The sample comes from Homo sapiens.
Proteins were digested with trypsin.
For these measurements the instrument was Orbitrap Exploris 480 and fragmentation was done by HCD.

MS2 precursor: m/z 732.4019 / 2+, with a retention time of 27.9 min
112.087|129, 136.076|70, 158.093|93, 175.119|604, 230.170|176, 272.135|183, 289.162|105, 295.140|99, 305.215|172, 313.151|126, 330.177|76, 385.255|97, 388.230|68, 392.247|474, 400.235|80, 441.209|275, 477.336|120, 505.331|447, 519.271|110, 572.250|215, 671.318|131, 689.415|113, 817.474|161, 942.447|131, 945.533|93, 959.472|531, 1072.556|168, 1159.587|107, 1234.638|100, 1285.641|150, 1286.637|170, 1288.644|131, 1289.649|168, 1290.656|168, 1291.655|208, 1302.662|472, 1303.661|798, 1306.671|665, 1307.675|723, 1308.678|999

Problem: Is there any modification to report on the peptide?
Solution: Yes. Reportable: a TMTpro tag on the N-terminus.

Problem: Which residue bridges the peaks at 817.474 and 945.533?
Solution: Observed 128.059, residue mass 128.059, matched to glutamine (Q).

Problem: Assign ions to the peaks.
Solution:
  175.119 y_1
  289.162 y_2
  388.230 y_3
  519.271 y_4
  959.472 y_8
  1072.556 y_9
  392.247 b_1
  505.331 b_2
  689.415 b_4
  817.474 b_5
  945.533 b_6
  158.093 y_1-17
  272.135 y_2-17
  942.447 y_8-17
  477.336 a_2
  295.140 internal PSQ-18
  313.151 internal PSQ
  441.209 internal PSQQ
  572.250 internal PSQQM
  671.318 internal PSQQMV
  112.087 immonium R-17
  305.215 whole tag

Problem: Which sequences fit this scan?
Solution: [+304.2071]-SLPSQQMVNR, 0.99